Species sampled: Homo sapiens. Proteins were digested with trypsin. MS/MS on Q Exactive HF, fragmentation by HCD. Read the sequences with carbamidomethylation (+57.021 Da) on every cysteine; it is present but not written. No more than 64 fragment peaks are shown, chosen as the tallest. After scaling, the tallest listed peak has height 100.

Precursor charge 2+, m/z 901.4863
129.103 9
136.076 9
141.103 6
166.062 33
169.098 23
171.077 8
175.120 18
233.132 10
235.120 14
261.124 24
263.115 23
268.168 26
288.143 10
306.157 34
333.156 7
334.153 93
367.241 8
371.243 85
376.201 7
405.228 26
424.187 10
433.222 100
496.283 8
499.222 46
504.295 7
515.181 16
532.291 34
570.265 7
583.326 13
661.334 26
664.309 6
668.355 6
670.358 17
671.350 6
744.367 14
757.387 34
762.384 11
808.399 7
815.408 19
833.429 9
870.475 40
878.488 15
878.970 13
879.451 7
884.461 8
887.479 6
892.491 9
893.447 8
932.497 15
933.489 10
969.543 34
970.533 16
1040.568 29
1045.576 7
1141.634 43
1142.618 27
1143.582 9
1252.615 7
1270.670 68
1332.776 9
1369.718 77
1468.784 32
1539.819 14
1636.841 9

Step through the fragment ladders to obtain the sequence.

The precursor ion (m/z 901.4863, charge 2+) has a neutral mass of 1800.958 Da.

y ladder, starting at 19.018 for water plus a proton, read from the C-terminus:
y1 175.120: +156.102 = R
y3 371.243: +196.123 = a gap, perhaps P + V
y5 583.326: +212.083 = a gap, perhaps D + P
y6 670.358: +87.032 = S
y7 757.387: +87.029 = S
y8 870.475: +113.088 = L/I
y9 969.543: +99.068 = V
y10 1040.568: +71.025 = A
y11 1141.634: +101.066 = T
y12 1270.670: +129.036 = E
From the last y ion to the whole peptide (MH+): 531.30 = a gap (residues unknown)

b ladder, read from the N-terminal end, beginning with a proton (1.007):
b1 166.062: +165.055 = H with the terminal +27.99
b2 263.115: +97.053 = P
b3 334.153: +71.038 = A
b4 433.222: +99.069 = V
b5 532.291: +99.069 = V
b6 661.334: +129.043 = E
b7 762.384: +101.050 = T
b8 833.429: +71.045 = A
b9 932.497: +99.068 = V
b10 1045.576: +113.079 = L/I

So far the sequence reads (fo)-HPAVVETAVLSS<gap 212.083><gap 196.123>R, with masses in place of the unread parts. Read L as L or I.

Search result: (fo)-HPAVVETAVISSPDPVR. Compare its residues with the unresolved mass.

Gap 212.083 -> PD (212.080)
Gap 196.123 -> PV (196.121)
The peptide's calculated mass is 1800.937 Da.

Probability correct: 85%
Ions assigned: 141.103: int(PA-CO), 166.062: b1, 169.098: int(PA), 175.120: y1, 235.120: a2, 263.115: b2, 268.168: int(PAV), 306.157: a3, 334.153: b3, 371.243: y3, 405.228: a4, 433.222: b4, 496.283: int(PAVVE), 504.295: a5, 532.291: b5, 583.326: y5, 661.334: b6, 670.358: y6, 744.367: b7-H2O, 757.387: y7, 762.384: b7, 815.408: b8-H2O, 833.429: b8, 870.475: y8, 932.497: b9, 969.543: y9, 1040.568: y10, 1045.576: b10, 1141.634: y11, 1270.670: y12